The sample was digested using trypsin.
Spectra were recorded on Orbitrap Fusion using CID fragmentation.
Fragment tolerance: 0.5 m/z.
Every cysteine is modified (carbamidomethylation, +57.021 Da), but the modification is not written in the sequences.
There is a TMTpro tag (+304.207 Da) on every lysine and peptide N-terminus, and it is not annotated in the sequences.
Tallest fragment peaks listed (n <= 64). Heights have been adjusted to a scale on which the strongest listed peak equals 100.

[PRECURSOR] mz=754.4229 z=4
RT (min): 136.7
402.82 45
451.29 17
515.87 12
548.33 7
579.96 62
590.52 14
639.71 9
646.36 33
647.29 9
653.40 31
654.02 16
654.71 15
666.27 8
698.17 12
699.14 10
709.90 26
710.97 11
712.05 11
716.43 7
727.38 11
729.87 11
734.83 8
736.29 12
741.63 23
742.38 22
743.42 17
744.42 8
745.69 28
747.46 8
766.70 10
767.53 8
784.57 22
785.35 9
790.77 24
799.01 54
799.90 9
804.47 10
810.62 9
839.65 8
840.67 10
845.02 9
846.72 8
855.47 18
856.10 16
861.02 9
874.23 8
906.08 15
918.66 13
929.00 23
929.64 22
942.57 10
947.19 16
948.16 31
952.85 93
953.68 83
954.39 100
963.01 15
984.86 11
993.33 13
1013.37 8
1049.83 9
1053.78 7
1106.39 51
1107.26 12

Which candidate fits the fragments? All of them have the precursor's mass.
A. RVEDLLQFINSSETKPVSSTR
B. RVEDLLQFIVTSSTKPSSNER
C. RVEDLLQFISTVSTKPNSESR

The answer is A.

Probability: 0.99
Annotation: [(579.96, "b7++"), (799.01, "y12++"), (1106.39, "y17++"), (402.82, "b4++"), (646.36, "y6"), (653.40, "b8++"), (709.90, "b9++"), (929.00, "y14++"), (855.47, "y13++"), (590.52, "y8++"), (918.66, "b13++"), (993.33, "y15++"), (515.87, "b6++"), (804.47, "b4"), (647.29, "y6 iso1"), (1049.83, "y16++"), (810.62, "b11++")]